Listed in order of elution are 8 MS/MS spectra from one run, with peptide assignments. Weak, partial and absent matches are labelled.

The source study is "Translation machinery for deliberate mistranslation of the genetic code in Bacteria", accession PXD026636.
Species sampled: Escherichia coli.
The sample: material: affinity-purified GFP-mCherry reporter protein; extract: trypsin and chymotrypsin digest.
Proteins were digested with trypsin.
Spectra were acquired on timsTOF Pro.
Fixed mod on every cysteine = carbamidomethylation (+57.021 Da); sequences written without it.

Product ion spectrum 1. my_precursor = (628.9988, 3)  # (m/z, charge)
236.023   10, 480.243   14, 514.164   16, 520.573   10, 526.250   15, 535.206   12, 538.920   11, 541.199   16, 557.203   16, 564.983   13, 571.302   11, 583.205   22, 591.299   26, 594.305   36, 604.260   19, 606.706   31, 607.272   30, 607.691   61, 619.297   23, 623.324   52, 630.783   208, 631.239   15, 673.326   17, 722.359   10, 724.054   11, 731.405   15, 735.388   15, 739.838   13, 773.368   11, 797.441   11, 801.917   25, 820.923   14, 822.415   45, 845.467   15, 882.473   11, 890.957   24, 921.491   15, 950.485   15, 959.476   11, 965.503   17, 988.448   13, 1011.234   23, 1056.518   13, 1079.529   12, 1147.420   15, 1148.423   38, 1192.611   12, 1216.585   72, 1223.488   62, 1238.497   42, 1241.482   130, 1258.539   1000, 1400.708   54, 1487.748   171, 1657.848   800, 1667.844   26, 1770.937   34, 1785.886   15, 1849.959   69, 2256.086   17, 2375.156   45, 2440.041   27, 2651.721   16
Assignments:
y(10) 1079.529
y(11) +I 1192.611
y(13) +AH 1400.708
y(14) +S 1487.748
y(16) +GI 1657.848
y(17) +I 1770.937
b(9) 921.491
y(16)-NH3++ 820.923
p-NH3+++ 623.324
Rank 1: NIGISAHIDAGKTTTTER
How sure: 90%
Order not fixed by the main ion series: G3-I4, A6-H7, A10-R18

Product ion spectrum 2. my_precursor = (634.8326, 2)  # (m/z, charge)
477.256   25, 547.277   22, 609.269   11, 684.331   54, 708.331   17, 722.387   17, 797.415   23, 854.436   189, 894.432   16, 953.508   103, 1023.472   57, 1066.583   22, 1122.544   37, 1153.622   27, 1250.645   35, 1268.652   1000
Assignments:
y(5) 547.277
y(6) +H 684.331
y(7) +L 797.415
y(8) +G 854.436
y(9) +V 953.508
y(9)++ 477.256
y(10) +I 1066.583
y(11) +S 1153.622
b(7) 722.387
b(9) +GD 894.432
b(10) +E 1023.472
b(11) +V 1122.544
p 1268.652
Rank 1: DSIVGLHGDEVK
How sure: 99%
Order not fixed by the main ion series: G8-D9

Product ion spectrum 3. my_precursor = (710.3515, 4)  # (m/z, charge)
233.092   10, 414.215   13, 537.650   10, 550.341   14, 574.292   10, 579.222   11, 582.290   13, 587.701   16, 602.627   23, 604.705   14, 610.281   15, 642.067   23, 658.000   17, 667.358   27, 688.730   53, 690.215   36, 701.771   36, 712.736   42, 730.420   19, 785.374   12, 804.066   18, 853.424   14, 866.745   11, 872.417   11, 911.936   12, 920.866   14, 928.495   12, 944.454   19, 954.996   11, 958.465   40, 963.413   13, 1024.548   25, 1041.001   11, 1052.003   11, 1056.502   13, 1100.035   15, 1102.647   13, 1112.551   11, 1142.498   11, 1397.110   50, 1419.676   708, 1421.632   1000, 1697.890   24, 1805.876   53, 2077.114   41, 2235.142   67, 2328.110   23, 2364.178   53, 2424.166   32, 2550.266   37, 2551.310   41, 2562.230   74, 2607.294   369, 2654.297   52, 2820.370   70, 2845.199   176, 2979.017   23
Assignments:
y(6) 667.358
y(8) +DA 853.424
y(10) +CE 1142.498
y(17)++ 944.454
y(20)++ +PLT 1100.035
y(21) +E 2328.110
y(23) +HP 2562.230
b(3) +IYH 414.215
Rank 1: IYHPEPLTSHSHIALCEDAANHIGR
How sure: 90%
Order not fixed by the main ion series: I1-Y2, P6-T8, S9-L15, C16-E17, D18-A19, A20-R25

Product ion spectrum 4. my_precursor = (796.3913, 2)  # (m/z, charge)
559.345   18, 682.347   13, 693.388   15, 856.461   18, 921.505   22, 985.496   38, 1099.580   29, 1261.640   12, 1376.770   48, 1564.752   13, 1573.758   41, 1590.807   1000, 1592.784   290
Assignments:
y(6) 693.388
y(7) +Y 856.461
y(8) +E 985.496
y(10) +YL 1261.640
Rank 1: NDTYLEYEAFAKK
How sure: 90%
Order not fixed by the main ion series: N1-T3, Y4-L5, E8-K13

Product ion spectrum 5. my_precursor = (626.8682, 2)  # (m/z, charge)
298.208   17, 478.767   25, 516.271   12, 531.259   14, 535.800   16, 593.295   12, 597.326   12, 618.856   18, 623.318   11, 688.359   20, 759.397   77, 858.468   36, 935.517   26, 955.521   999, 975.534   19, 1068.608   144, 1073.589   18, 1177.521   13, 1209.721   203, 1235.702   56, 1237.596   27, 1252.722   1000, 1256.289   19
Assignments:
y(6) 688.359
y(7) +A 759.397
y(8) +V 858.468
y(9) +P 955.521
y(10) +I 1068.608
b(3) +AII 298.208
p 1252.722
Rank 1: AIIPVAEEVGVR
How sure: 90%
Order not fixed by the main ion series: A1-I2, E7-R12

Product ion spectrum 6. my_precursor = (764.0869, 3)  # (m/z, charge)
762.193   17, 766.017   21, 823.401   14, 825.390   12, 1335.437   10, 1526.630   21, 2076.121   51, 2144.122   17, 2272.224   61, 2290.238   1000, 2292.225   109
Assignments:
b(20) 2144.122
p 2290.238
Rank 1: NVDDALKNPNVTSVEHVVVLK
How sure: 60%

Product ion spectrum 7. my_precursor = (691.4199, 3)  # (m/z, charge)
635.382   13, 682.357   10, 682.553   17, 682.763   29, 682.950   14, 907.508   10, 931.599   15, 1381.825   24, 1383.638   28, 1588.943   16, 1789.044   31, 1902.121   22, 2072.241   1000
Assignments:
y(8) 931.599
y(14) 1588.943
y(16) +SL 1789.044
y(17) +I 1902.121
p 2072.241
Rank 1: AVISLKDVDSIYKIPGLLK
How sure: 60%

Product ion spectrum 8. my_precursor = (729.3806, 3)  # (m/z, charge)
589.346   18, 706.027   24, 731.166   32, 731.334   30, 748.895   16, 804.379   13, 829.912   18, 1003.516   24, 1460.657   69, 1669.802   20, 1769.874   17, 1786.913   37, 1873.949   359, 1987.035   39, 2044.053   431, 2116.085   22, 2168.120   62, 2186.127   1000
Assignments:
y(5) 589.346
y(9) 1003.516
y(15) 1786.913
y(16) +S 1873.949
y(17) +L 1987.035
y(18) +G 2044.053
y(15)-NH3 1769.874
p 2186.127
Rank 1: AAGLSQYEHLIDDAIAWGKK
How sure: 90%
Order not fixed by the main ion series: Q6-I11, D12-I15, A16-K20